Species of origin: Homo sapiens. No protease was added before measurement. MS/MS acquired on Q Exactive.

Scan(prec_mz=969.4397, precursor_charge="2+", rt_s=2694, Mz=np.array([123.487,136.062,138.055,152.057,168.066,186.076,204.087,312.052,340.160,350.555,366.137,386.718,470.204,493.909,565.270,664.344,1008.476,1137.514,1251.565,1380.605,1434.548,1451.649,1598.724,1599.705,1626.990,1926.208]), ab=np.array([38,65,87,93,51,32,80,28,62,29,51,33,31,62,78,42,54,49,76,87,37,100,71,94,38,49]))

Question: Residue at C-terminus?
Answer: Glutamate (E).

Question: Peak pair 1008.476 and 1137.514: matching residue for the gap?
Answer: They sit 129.038 apart, and that matches glutamate (E) (residue mass 129.043).

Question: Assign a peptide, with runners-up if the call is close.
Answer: GPGQFAENETNEVNFRE (very high, 99%)

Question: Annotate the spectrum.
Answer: b4+ (340.160), b5-NH3+ (470.204), y4+ (565.270), y5+ (664.344), y8+ (1008.476), y9+ (1137.514), y10+ (1251.565), y11+ (1380.605), y12+ (1451.649), y13+ (1598.724)